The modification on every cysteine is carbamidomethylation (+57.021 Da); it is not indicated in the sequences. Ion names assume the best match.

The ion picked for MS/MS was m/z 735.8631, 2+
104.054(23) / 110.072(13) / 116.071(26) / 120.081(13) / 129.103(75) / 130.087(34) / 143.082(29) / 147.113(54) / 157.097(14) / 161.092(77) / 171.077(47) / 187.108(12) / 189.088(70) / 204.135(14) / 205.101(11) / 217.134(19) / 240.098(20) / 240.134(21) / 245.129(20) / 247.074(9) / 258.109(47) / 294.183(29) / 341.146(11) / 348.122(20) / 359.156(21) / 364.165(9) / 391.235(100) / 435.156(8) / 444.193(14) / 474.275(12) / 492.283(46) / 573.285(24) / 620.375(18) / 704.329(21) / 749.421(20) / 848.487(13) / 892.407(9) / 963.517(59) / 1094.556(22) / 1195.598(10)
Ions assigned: y1 +K at 147.113 | y2 +F at 294.183 | y3 +P at 391.235 | y4 +T at 492.283 | y5 +K at 620.375 | y6 +E at 749.421 | y7 +V at 848.487 | y8 +D at 963.517 | y9 +M at 1094.556 | y10 +T at 1195.598 | b2 +TS at 189.088 | y1-H2O at 129.103 | y1-NH3 at 130.087 | y4-H2O at 474.275 | b2-H2O at 171.077 | b3-H2O at 258.109 | b4-H2O at 359.156 | a2 at 161.092 | int(PF-CO) at 217.134 | int(PF) at 245.129 | int(MD) at 247.074 | int(TMD) at 348.122 | int(STMD) at 435.156 | M immonium at 104.054 | F immonium at 120.081
Rank 1: TSSTMDVEKTPFK [near certain, 99%]
Molecular formula: C63H103N15O23S
Calculated mass: 1469.7072 Da
Error: +3.0 ppm
Matched intensity: 78%
Bonds covered: 11 of 12

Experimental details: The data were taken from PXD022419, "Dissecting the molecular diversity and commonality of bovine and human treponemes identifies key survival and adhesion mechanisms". Digestion enzyme: trypsin. Acquisition was done on Q Exactive.